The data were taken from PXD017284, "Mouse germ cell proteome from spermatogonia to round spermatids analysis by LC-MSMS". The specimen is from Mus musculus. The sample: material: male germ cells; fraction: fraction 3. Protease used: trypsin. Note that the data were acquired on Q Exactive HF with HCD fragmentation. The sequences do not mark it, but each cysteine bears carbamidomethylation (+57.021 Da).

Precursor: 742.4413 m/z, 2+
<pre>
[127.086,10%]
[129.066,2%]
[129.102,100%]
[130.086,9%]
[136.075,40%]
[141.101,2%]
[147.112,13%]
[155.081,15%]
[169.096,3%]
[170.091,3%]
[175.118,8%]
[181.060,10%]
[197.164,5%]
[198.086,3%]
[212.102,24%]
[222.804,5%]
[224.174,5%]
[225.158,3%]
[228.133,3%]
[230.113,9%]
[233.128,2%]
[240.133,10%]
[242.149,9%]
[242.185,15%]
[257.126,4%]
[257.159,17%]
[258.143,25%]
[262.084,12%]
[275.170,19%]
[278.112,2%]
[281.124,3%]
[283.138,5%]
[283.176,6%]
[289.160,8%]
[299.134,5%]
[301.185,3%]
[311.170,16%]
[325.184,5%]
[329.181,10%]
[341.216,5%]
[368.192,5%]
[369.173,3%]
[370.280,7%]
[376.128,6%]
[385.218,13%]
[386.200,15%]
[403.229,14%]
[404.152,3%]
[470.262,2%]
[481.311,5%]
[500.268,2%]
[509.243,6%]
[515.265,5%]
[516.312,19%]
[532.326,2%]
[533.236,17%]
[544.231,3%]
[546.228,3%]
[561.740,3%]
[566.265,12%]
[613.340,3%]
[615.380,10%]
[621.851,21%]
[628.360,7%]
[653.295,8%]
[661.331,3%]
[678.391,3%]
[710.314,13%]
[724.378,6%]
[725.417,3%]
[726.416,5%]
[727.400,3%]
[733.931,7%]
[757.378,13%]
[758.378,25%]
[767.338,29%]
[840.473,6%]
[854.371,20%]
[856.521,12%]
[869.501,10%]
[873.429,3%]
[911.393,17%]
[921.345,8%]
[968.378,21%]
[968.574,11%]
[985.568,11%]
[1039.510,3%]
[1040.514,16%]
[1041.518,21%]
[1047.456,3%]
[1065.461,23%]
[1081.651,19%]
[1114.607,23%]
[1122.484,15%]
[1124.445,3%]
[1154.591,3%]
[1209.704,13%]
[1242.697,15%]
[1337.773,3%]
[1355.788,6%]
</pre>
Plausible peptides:
1. KLKEEIQVLQQK | 0.99
Molecular formula: C66H118N18O20
Monoisotopic mass: 1482.8770 Da
Explained intensity: 45%
Bond coverage: 10 of 11
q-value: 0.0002
Source protein: Ubiquitin carboxyl-terminal hydrolase 28 (Usp28, Q5I043)
Measured neutral mass: 1482.868 Da
Residues whose order the peaks leave open: I6-Q7
Peaks accounted for: 129.102 [y(1)-H2O], 130.086 [y(1)-NH3], 147.112 [y(1)], 224.174 [b(2)-H2O], 225.158 [b(2)-NH3], 242.185 [b(2)], 257.159 [y(2)-H2O], 258.143 [y(2)-NH3], 275.170 [y(2)], 341.216 [internal IQV], 370.280 [b(3)], 385.218 [y(3)-H2O], 386.200 [y(3)-NH3], 403.229 [y(3)], 481.311 [b(4)-H2O], 500.268 [internal LKEE], 516.312 [y(4)], 532.326 [b(9)-H2O²⁺], 613.340 [y(10)-NH3²⁺], 615.380 [y(5)], 621.851 [y(10)²⁺], 628.360 [b(5)], 678.391 [y(11)²⁺], 726.416 [y(6)-NH3], 733.931 [parent-NH3²⁺], 856.521 [y(7)], 869.501 [b(7)], 968.574 [b(8)], 985.568 [y(8)], 1081.651 [b(9)], 1114.607 [y(9)], 1209.704 [b(10)], 1242.697 [y(10)], 1337.773 [b(11)], 1355.788 [y(11)]
Probable co-eluting peptide: GATVLPANPPGSAGSGK [z=2] - 129.066 [b(2)], 230.113 [b(3)], 329.181 [b(4)], 757.378 [y(9)], 1039.510 [y(12)]